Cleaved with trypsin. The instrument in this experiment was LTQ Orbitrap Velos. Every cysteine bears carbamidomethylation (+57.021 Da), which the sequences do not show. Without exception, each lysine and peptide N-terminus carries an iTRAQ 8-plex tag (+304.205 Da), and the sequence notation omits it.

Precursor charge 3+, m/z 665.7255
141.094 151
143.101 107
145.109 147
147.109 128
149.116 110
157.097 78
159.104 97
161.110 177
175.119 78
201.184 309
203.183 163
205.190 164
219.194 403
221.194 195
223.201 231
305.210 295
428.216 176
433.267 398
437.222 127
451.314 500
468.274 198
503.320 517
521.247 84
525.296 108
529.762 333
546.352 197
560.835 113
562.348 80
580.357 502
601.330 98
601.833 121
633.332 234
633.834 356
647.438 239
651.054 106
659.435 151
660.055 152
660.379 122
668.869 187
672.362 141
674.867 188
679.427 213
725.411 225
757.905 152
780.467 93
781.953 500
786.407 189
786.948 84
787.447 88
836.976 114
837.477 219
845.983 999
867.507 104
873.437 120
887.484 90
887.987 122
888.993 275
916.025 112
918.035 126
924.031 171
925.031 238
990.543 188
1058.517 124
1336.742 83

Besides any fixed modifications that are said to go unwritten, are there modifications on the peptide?
None to report.

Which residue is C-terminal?
It is lysine (K).

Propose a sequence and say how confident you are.
QLISEDTTRPVK
P(correct): 0.99

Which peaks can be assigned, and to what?
451.31 [y1 +K]; 647.44 [y3 +PV]; 503.32 [y6^2 +TTR]; 560.84 [y7^2 +D]; 1336.74 [y9 +SE]; 668.87 [y9^2]; 725.41 [y10^2 +I]; 781.95 [y11^2 +L]; 433.27 [b1 +Q]; 546.35 [b2 +L]; 659.44 [b3 +I]; 990.54 [b6 +SED]; 674.87 [b9^2 +TTR]; 660.06 [precursor-NH3^3]; 305.21 [whole tag]